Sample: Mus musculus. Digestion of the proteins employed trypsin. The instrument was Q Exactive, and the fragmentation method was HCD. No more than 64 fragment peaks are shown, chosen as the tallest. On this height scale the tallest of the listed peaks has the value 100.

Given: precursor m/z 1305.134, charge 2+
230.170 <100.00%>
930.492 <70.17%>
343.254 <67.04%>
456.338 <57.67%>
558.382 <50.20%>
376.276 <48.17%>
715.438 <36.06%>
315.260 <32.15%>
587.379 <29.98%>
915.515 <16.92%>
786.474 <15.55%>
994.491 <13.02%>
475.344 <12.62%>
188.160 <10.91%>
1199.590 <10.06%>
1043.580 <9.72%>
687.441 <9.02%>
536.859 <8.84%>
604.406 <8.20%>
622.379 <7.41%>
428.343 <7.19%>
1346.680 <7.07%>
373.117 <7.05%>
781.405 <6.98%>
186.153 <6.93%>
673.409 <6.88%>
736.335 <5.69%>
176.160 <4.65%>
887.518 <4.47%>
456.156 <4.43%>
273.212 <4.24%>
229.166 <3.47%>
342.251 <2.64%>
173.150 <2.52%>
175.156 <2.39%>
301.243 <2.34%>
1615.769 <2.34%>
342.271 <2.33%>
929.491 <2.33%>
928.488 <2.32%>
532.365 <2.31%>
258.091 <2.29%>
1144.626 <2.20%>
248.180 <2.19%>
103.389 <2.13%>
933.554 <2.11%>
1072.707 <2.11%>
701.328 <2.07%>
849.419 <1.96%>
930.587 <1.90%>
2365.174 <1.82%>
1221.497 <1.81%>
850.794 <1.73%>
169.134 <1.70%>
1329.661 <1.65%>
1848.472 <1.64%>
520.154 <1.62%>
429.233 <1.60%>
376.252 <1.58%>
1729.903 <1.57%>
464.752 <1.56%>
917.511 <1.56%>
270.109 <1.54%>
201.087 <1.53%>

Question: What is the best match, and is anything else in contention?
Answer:
1. (tmt)-LLMQAEQTSDGPDPC(cam)DM(ox)VK(tmt) (confident, 99%)

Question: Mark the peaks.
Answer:
201.087,int AE
230.170,intact tag
258.091,int PC(cam)
270.109,int DGP
315.260,a1
343.254,b1
373.117,int DPC(cam)
376.276,y1
428.343,a2
456.338,b2
475.344,y2
520.154,int PC(cam)DM(ox)
558.382,y3-64
587.379,b3
622.379,y3
673.409,y4-64
687.441,a4
715.438,b4
786.474,b5
887.518,a6
915.515,b6
930.492,y6-64
994.491,y6
1043.580,b7
1144.626,b8
1199.590,y9-64
1329.661,b10-17
1346.680,b10